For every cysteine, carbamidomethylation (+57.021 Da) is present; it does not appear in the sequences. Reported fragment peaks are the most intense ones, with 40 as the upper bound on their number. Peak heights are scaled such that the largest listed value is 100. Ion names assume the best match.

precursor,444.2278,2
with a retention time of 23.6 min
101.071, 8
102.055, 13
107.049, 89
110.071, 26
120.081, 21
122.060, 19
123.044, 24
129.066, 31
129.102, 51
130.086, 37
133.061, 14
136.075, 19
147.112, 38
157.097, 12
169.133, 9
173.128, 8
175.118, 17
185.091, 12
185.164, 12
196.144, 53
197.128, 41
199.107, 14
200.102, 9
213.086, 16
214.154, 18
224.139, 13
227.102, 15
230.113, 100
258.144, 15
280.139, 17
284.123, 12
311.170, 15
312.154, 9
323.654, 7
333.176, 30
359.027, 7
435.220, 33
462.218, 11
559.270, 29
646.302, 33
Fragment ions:
  129.102 y1-H2O
  147.112 y1
  130.086 y1-NH3
  435.220 prec-H2O^2+
  646.302 y6
  333.176 y3
  559.270 y5
  214.154 a2
  280.139 y5^2+
  311.170 b3-H2O
  258.144 y2-H2O
  102.055 E immonium
  224.139 b2-H2O
  284.123 internal PEG
  462.218 y4
  312.154 b3-NH3
  101.071 a1
  323.654 y6^2+
Rank 1: QISPEGEK
Est. probability: 99%
Modified residues: none
Molecular formula: C37H62N10O15
Precursor error: +1.6 ppm
Intensity explained: 41%
Backbone bonds with an ion: 5 of 7
From protein: GrpE protein homolog (Bm2566, A0A0H5S2D7)
Protein's organism: Brugia malayi
Measured neutral mass: 886.441 Da

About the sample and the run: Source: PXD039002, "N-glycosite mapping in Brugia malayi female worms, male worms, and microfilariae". The material is from Brugia malayi. Experimental condition: material: microfilariae; time: microfilariae; treatment: PNGase F deglycosylation in 18O water; extract: total tryptic peptides (no enrichment). Proteins were proteolysed with trypsin. Acquisition details: instrument Q Exactive, fragmentation HCD.